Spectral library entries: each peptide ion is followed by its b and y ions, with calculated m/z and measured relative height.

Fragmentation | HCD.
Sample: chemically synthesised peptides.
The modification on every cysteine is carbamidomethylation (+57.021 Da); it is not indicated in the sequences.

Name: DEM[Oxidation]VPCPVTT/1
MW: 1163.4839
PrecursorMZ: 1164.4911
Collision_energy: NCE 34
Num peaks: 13
221.113 18 y2
245.077 8 b2
320.182 2 y3
392.112 100 b3
417.234 96 y4
491.181 16 b4
577.265 14 y5
588.233 6 b5
674.318 53 y6
748.264 3 b6
773.386 4 y7
845.317 2 b7
944.385 2 b8

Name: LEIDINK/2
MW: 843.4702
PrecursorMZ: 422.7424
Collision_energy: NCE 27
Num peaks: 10
147.113 4 y1
243.134 49 b2
261.156 23 y2
301.679 2 y5 2+
356.218 1 b3
374.240 19 y3
471.245 4 b4
489.267 24 y4
602.351 100 y5
731.393 43 y6

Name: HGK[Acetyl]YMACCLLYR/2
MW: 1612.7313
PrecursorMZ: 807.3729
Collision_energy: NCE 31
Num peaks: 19
175.119 22 y1
195.088 71 b2
338.182 10 y2
365.193 45 b3
451.266 6 y3
528.257 27 b4
564.350 6 y4
659.297 15 b5
724.381 12 y5
730.334 12 b6
884.412 26 y6
955.449 55 y7
1050.395 4 b8
1086.489 65 y8
1163.479 4 b9
1249.553 100 y9
1276.563 5 b10
1419.658 62 y10
1476.680 98 y11

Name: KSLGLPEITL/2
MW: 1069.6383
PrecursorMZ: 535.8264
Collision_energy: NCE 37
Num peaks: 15
132.102 51 y1
216.134 6 b2
233.150 100 y2
298.692 3 b6 2+
329.218 7 b3
346.234 2 y3
363.213 1 b7 2+
386.240 8 b4
470.279 3 b9 2+
499.324 83 b5
572.329 8 y5
596.377 6 b6
725.419 100 b7
838.503 33 b8
939.551 6 b9

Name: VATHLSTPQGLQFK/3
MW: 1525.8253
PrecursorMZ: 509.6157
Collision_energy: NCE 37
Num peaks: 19
147.113 21 y1
171.113 26 b2
272.160 1 b3
294.181 52 y2
305.171 2 b6 2+
409.219 58 b4
422.240 21 y3
522.303 35 b5
535.324 11 y4
592.345 100 y5
609.336 17 b6
628.343 2 y11 2+
710.383 19 b7
720.404 24 y6
817.457 30 y7
918.504 2 y8
992.516 1 b10
1005.536 5 y9
1118.620 3 y10

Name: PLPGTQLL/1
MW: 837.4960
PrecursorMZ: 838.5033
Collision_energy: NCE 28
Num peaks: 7
211.144 3 b2
365.218 1 b4
466.266 3 b5
594.325 7 b6
628.366 100 y6
707.409 9 b7
741.451 5 y7

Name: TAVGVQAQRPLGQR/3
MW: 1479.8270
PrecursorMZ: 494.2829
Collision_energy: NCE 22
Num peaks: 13
173.092 33 b2
272.160 8 b3
329.182 2 b4
363.722 1 y6 2+
427.751 2 y7 2+
428.250 3 b5
463.270 6 y8 2+
527.299 17 y9 2+
570.336 1 y5
576.833 9 y10 2+
605.344 94 y11 2+
654.878 100 y12 2+
690.397 6 y13 2+

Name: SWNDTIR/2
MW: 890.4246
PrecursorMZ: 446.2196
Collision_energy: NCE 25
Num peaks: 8
175.119 3 y1
274.119 32 b2
288.203 2 y2
389.251 7 y3
402.704 4 y6 2+
504.278 12 y4
618.321 100 y5
804.400 2 y6

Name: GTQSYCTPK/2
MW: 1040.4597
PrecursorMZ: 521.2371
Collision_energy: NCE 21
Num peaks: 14
147.113 2 y1
159.076 32 b2
244.166 51 y2
287.135 12 b3
345.213 31 y3
374.167 12 b4
442.203 96 y7 2+
492.726 11 y8 2+
505.244 33 y4
668.307 32 y5
697.261 7 b6
755.339 100 y6
798.309 18 b7
883.398 41 y7

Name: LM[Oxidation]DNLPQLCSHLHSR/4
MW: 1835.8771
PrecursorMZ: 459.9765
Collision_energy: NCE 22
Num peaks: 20
261.127 4 b2
262.151 1 y2
337.171 4 y8 3+
368.696 3 y6 2+
376.154 2 b3
399.210 4 y3
412.208 100 y10 3+
448.711 24 y7 2+
449.903 2 y11 3+
490.197 50 b4
505.253 60 y8 2+
512.294 2 y4
569.283 28 y9 2+
603.281 38 b5
617.809 93 y10 2+
700.333 2 b6
736.385 2 y6
828.392 4 b7
896.416 2 y7
1009.500 2 y8

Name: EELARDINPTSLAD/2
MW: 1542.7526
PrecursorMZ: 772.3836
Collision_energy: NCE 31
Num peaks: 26
134.045 4 y1
205.082 18 y2
259.092 7 b2
318.166 4 y3
372.177 2 b3
405.198 4 y4
471.238 8 b8 2+
506.246 1 y5
519.764 4 b9 2+
570.288 8 b10 2+
586.799 4 y11 2+
599.315 3 b5
603.298 15 y6
613.804 6 b11 2+
670.346 1 b12 2+
705.865 1 b13 2+
714.342 9 b6
827.426 15 b7
941.469 100 b8
1038.521 2 b9
1101.553 1 y10
1139.569 12 b10
1172.591 3 y11
1226.601 21 b11
1285.675 1 y12
1339.685 5 b12

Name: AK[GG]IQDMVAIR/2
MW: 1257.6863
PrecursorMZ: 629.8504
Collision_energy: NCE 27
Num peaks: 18
175.119 8 y1
288.203 5 y2
314.182 27 b2
359.240 14 y3
427.266 16 b3
458.309 6 y4
473.263 1 y8 2+
555.325 4 b4
589.349 11 y5
594.332 14 y9 2+
670.352 3 b5
704.376 22 y6
801.392 3 b6
832.435 61 y7
900.461 6 b7
945.519 100 y8
971.498 3 b8
1084.582 4 b9